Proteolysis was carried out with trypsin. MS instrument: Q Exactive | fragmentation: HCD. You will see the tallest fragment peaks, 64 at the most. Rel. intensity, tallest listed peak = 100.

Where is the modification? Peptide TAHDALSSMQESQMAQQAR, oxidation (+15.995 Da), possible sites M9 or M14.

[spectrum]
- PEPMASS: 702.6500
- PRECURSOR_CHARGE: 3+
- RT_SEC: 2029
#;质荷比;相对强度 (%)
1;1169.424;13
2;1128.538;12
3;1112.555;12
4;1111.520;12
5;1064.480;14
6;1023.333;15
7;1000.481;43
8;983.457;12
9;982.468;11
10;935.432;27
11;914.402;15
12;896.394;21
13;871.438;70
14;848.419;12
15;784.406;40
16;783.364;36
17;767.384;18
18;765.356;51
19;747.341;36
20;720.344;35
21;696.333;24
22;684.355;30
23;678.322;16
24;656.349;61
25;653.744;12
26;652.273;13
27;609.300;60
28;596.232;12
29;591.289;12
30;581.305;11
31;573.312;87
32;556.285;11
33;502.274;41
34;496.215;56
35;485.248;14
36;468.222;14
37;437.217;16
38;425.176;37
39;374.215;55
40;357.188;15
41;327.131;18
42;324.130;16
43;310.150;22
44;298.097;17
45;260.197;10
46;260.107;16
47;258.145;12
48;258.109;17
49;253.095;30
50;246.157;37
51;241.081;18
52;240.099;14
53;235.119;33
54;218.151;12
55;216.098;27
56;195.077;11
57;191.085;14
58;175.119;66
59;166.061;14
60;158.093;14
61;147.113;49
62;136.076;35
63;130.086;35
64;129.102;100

y_6 at 720.344, b_9 at 914.402 and y_8 at 935.432 can be matched with the modification on M14, but not with it on M9. Result: site M14, TAHDALSSMQESQM[Oxidation]AQQAR.

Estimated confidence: 0.99
Assignments:
* 158.093 = y_1-NH3
* 175.119 = y_1
* 216.098 = int SQ
* 240.099 = int QE-H2O
* 246.157 = y_2
* 253.095 = int HD
* 258.109 = int QE
* 260.107 = int MQ
* 310.150 = b_3
* 324.130 = int AHD
* 357.188 = y_3-NH3
* 374.215 = y_3
* 425.176 = b_4
* 437.217 = int HDAL
* 468.222 = y_8(2+)
* 485.248 = y_4-NH3
* 496.215 = b_5
* 502.274 = y_4
* 556.285 = y_5-NH3
* 573.312 = y_5
* 581.305 = a_6
* 591.289 = b_6-H2O
* 609.300 = b_6
* 656.349 = y_6-CH4SO
* 678.322 = b_7-H2O
* 696.333 = b_7
* 720.344 = y_6
* 765.356 = b_8-H2O
* 783.364 = b_8
* 784.406 = y_7-CH4SO
* 871.438 = y_8-CH4SO
* 896.394 = b_9-H2O
* 914.402 = b_9
* 935.432 = y_8
* 1000.481 = y_9-CH4SO
* 1064.480 = y_9
* 1128.538 = y_10-CH4SO